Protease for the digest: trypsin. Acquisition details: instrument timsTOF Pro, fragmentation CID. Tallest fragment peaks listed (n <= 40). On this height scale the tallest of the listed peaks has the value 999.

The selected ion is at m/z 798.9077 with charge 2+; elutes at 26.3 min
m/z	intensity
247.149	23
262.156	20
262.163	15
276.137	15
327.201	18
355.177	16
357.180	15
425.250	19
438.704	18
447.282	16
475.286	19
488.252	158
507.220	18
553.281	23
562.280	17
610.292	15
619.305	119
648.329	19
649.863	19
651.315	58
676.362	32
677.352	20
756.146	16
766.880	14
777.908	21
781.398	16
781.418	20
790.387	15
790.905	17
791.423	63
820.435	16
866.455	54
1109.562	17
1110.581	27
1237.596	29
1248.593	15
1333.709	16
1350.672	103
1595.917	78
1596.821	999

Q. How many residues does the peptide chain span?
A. It has 13 residues.

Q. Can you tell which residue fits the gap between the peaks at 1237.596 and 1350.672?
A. The observed gap, 113.076, agrees with the residue mass of leucine or isoleucine (L/I), 113.084.

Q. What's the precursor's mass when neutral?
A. Evaluating 2 × (m/z − 1.00728) gives 1595.801 Da.

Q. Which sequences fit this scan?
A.
- FVLNEQSKYPESR (confidence 99%)

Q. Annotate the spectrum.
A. y2 +SR (262.156), y4 +PE (488.252), y5 +Y (651.315), y7 +SK (866.455), y9(2+) +EQ (562.280), y10 +N (1237.596), y10(2+) (619.305), y11 +L (1350.672), b2 +FV (247.149), b9 (1109.562), y9-H2O(2+) (553.281), y10-H2O(2+) (610.292), precursor-NH3(2+) (790.387), precursor (1596.821), int LNE (357.180)

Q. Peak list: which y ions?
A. y2, y4, y5, y7, y9, y10 and y11.

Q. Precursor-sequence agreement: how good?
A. The calculated m/z comes out at 798.9045, for an error of +4.1 ppm.